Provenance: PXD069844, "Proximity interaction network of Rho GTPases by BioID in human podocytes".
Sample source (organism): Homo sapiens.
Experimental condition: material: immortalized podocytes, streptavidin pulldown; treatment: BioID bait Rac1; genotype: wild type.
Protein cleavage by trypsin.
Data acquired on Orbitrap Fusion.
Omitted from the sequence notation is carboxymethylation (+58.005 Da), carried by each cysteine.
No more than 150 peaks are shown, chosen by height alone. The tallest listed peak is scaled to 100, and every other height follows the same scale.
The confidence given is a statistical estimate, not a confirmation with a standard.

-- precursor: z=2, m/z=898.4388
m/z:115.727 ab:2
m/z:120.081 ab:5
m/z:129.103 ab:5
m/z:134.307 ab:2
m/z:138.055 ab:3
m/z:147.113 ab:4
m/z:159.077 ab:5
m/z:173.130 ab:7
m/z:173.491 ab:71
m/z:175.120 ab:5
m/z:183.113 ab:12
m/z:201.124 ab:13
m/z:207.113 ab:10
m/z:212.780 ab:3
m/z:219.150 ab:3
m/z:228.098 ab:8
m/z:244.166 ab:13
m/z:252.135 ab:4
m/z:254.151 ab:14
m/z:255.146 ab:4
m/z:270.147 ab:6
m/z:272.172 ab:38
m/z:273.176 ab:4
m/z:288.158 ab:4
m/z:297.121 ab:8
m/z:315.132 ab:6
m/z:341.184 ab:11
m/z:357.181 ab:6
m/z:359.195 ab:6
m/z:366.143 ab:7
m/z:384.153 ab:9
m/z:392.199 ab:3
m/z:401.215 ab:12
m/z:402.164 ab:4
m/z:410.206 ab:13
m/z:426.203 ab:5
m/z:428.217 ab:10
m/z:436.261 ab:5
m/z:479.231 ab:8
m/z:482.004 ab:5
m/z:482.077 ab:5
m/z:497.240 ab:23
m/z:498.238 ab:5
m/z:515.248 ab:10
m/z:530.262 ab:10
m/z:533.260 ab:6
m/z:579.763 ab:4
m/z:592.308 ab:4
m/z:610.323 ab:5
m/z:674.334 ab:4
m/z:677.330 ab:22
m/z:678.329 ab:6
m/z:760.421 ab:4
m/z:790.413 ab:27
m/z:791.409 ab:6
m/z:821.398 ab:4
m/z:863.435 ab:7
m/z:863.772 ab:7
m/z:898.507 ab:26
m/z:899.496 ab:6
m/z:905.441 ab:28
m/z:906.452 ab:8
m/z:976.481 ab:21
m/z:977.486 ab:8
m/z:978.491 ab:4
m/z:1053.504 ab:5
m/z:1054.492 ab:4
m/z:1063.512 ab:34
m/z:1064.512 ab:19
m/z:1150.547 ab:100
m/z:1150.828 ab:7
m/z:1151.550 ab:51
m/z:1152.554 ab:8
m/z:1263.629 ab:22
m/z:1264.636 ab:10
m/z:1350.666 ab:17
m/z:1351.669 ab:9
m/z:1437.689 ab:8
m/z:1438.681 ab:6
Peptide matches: {"LSASSSISSADLFEEPR": 0.99}
Chemical formula: C76H122N20O30
Precursor error: -0.3 ppm
Bond coverage: 14 of 16
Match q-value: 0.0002
Protein's organism: Homo sapiens
Residues the ladder does not order: L1-S2, A3-S4
Identified fragments: 120.081 is immonium F | 159.077 is int SA | 173.130 is a2 | 175.120 is y1 | 183.113 is b2-H2O | 201.124 is b2 | 244.166 is a3 | 254.151 is b3-H2O | 255.146 is y2-NH3 | 270.147 is int SSI-H2O | 272.172 is y2 | 273.176 is y2 13C | 288.158 is int SSI | 341.184 is b4-H2O | 359.195 is b4 | 401.215 is y3 | 428.217 is b5-H2O | 515.248 is b6-H2O | 530.262 is y4 | 533.260 is b6 | 677.330 is y5 | 678.329 is y5 13C | 790.413 is y6 | 905.441 is y7 | 906.452 is y7 13C | 976.481 is y8 | 977.486 is y8 13C | 978.491 is y8 13C2 | 1063.512 is y9 | 1064.512 is y9 13C | 1150.547 is y10 | 1151.550 is y10 13C | 1152.554 is y10 13C2 | 1263.629 is y11 | 1264.636 is y11 13C | 1350.666 is y12 | 1351.669 is y12 13C | 1437.689 is y13 | 1438.681 is y13 13C